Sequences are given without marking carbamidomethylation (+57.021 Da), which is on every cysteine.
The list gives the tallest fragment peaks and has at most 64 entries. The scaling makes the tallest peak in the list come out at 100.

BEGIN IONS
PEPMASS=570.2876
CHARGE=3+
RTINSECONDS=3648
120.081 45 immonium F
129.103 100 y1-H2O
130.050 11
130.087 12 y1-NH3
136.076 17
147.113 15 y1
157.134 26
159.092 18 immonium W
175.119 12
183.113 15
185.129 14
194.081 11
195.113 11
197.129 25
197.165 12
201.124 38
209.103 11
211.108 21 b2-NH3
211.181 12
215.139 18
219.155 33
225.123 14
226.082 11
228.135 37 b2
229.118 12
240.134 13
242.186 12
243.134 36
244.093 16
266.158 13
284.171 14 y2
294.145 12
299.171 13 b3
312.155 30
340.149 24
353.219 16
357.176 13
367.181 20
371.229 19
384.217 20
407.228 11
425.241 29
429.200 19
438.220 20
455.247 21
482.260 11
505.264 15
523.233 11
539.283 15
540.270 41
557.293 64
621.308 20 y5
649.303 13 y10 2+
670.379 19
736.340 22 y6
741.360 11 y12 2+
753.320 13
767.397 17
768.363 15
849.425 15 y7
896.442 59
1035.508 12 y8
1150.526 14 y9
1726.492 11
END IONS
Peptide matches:
1. VQALFDWLDHAEHK, 0.99
Theoretical neutral mass: 1707.8369 Da | Precursor mass error: +2.4 ppm | Share of listed intensity explained: 29% | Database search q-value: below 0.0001 | Protein: Short stop, isoform H (shot, A1Z9J3) | Residues: 8084-8097 | Taxon: Drosophila melanogaster | Residues the ladder does not order: V1-Q2, H10-E12

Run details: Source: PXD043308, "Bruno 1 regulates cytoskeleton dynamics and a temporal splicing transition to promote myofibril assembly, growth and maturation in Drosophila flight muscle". The sample is from Drosophila melanogaster. Experimental condition: material: flight muscle. The protease used was trypsin. Peptides were fragmented with HCD and the spectra were recorded on Q Exactive HF.